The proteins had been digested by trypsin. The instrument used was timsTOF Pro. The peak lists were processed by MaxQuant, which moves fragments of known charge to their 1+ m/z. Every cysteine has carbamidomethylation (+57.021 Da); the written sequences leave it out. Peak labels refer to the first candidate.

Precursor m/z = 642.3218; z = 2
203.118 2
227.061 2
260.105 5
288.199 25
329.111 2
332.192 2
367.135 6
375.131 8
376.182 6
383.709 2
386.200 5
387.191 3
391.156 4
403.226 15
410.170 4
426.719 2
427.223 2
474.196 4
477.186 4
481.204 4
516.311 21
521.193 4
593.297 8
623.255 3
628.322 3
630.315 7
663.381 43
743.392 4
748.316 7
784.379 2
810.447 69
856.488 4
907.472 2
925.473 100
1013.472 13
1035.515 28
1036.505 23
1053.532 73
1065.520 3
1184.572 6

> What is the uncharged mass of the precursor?
The value is 1282.629 Da, the product of (m/z − 1.00728) and 2.

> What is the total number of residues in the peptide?
Number of residues: 10.

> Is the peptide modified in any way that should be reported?
None to report.

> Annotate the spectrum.
y2 288.199 | y3 403.226 | y4 516.311 | y5 663.381 | y5^2 332.192 | y6 810.447 | y7 925.473 | y8 1053.532 | y9 1184.572 | b4 474.196 | y3-NH3 386.200 | y7-H2O 907.472 | y8-H2O 1035.515 | y8-NH3 1036.505 | a2 203.118 | int(MQ) 260.105 | int(MQD) 375.131 | int(FID) 376.182 | int(QDF) 391.156 | int(DFF) 410.170

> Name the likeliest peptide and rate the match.
VMQDFFIDLR
ID confidence: firm

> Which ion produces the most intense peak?
m/z: 925.473 | Ion: y7 | Description: the last 7 residues (DFFIDLR), charge 1+

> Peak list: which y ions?
y2, y3, y4, y5, y6, y7, y8 and y9.

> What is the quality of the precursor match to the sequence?
The theoretical m/z is 642.3263, which gives an error of -7.0 ppm.

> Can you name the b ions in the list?
b4.